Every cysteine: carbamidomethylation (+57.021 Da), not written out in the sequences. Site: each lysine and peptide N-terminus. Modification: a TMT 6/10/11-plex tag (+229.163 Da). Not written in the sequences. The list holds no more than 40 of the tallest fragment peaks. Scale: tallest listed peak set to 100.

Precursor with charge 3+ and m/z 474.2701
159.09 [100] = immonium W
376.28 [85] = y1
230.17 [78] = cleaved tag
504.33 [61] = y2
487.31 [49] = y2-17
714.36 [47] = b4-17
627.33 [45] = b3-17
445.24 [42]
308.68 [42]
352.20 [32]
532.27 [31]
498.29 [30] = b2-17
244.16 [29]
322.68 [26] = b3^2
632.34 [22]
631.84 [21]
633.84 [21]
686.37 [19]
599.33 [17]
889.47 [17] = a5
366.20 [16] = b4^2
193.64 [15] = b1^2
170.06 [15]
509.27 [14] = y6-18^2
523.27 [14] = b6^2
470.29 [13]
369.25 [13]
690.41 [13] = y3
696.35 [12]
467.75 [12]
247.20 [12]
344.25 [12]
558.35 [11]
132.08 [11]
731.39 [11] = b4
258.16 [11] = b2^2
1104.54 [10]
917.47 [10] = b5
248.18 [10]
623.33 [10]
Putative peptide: REESWQK
Chance of being right: 99%
Mods: only the fixed ones | Calculated mass: 1419.7876 Da | Intensity explained: 61% | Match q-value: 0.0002 | Species: Rattus norvegicus

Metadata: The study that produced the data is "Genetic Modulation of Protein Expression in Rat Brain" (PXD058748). Sample: Rattus norvegicus. Recorded for this sample: material: whole brain. Proteolysis: trypsin. Measured on Orbitrap Fusion (HCD).